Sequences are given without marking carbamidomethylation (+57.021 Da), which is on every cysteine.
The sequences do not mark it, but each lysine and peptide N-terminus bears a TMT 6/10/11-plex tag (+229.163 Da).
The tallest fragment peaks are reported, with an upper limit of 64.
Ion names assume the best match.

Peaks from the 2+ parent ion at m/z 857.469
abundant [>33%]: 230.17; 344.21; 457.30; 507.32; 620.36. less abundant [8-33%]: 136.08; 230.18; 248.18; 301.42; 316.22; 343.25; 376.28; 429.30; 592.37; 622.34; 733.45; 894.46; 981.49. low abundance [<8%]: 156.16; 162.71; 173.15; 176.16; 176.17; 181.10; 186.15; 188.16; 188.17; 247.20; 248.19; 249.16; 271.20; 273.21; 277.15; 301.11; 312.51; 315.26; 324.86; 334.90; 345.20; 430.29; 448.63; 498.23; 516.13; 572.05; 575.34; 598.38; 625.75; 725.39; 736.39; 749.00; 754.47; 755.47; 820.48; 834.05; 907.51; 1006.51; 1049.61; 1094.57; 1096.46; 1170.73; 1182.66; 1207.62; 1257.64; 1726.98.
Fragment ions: y1 +K (376.28) | y2 +M (507.32) | y3 +D (622.34) | y4 +N (736.39) | y6 +SA (894.46) | y7 +S (981.49) | y8 +I (1094.57) | y9 +Y (1257.64) | b1 +N (344.21) | b2 +L (457.30) | b3 +Y (620.36) | b4 +I (733.45) | b5 +S (820.48) | b6 +S (907.51) | b9 +AND (1207.62) | a1 (316.22) | a2 (429.30) | a3 (592.37) | int LY-CO (249.16) | int LY (277.15) | int AND (301.11) | imm Y (136.08) | intact tag (230.17)
Top candidate: NLYISSANDMK (prob. 99%)
Modifications: only the fixed ones | Chemical formula: C69[13C]8H126N16[15N]2O23S | Explained intensity: 76% | Backbone bonds with an ion: 10 of 10 | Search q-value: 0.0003 | Protein: FERM and PDZ domain-containing protein 4 (Frmpd4, A2AFR3) | Residues whose order the peaks leave open: none

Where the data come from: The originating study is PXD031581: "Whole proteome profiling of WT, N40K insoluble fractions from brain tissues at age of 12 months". Origin (species): Mus musculus. Insoluble proteome of hippocampus from 12-month-old wild-type and N40K transgenic mice (splicing-related Alzheimer's disease model) was profiled to find protein changes in insoluble fractions. Samples were TMT-multiplexed and fractionated by basic pH reverse-phase chromatography before LC-MS/MS. Digestion: trypsin. Spectra were acquired by HCD fragmentation; the instrument was Q Exactive HF.